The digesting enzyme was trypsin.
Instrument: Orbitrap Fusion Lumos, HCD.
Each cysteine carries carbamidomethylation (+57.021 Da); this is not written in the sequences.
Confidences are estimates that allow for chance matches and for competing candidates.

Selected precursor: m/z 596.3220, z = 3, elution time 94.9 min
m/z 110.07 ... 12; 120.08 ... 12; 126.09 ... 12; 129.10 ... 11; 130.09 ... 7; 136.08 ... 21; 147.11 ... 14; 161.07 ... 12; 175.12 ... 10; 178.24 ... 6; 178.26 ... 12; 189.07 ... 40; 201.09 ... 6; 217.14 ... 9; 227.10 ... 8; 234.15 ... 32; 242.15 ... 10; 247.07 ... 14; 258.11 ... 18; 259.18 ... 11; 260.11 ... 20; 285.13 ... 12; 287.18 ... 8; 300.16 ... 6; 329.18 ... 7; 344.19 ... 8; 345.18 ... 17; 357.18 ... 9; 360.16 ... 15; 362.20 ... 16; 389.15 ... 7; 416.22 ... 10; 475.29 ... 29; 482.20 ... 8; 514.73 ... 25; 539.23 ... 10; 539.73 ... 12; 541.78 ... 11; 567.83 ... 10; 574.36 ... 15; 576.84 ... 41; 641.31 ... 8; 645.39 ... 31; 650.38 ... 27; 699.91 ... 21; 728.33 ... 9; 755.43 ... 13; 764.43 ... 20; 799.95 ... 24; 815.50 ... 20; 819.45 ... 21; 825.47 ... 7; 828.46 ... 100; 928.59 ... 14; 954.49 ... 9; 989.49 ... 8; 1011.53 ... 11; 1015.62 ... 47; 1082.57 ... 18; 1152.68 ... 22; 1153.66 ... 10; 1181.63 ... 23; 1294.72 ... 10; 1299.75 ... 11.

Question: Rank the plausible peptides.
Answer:
1) MGAEVFHSLK[+42.0106]AVLQSK, probability 0.90

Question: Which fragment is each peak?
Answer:
110.07	H immonium
120.08	F immonium
126.09	K(ac)-17 immonium
129.10	y1-18
130.09	y1-17
147.11	y1
161.07	a2
189.07	b2
201.09	int(AE)
234.15	y2
242.15	int(K[+42.0106]A)
258.11	int(GAE)
260.11	b3
285.13	int(FH)
300.16	int(AEV)
329.18	int(LQS)
344.19	y3-18
345.18	y3-17
357.18	int(GAEV)
362.20	y3
389.15	b4
475.29	y4
567.83	y10-18^2
574.36	y5
576.84	y10^2
645.39	y6
650.38	y11^2
699.91	y12^2
755.43	y13-18^2
764.43	y13^2
799.95	y14^2
815.50	y7
819.45	y15-18^2
828.46	y15^2
928.59	y8
1015.62	y9
1152.68	y10
1299.75	y11

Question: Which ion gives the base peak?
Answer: m/z 828.46 = y15^2; the last 15 residues (GAEVFHSLKAVLQSK), charge 2+.

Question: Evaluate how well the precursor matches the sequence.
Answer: Calc. m/z 596.3222, error -0.3 ppm.